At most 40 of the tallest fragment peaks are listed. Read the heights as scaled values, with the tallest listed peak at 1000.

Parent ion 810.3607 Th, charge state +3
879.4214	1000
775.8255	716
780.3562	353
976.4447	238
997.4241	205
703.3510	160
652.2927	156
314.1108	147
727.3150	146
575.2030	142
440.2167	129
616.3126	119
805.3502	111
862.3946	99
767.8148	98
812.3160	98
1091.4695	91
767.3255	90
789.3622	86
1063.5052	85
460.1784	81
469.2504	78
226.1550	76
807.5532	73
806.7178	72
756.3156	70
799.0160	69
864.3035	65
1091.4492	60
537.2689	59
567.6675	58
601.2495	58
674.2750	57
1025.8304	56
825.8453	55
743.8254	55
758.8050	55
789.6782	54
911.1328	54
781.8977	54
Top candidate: ATNHLDQVPSM(+15.99)QDGSESFFFR, probability 99%
PTMs: oxidation on M11
Formula: C105H153N29O36S
Monoisotopic mass: 2428.0754 Da
Error: -6.2 ppm
Matched intensity: 67%
Bond coverage: 10 of 20
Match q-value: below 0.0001
Precursor neutral mass: 2428.060 Da
Explained peaks: [(440.2167, "b8^2+"), (460.1784, "internal PSM(+15.99)Q"), (469.2504, "y3"), (537.2689, "b5"), (575.2030, "internal PSM(+15.99)QD"), (616.3126, "y4"), (652.2927, "b6"), (703.3510, "y5"), (727.3150, "b13^2+"), (743.8254, "y13-CH4SO^2+"), (775.8255, "y13^2+"), (780.3562, "b7"), (862.3946, "b8-NH3"), (879.4214, "b8"), (976.4447, "y8"), (1063.5052, "b10"), (1091.4695, "y9")]

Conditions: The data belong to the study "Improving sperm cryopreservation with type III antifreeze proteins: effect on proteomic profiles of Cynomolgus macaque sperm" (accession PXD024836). Recorded for this sample: organism: Macaca fascicularis; material: sperm. Digestion enzyme: trypsin. For these measurements the instrument was timsTOF Pro.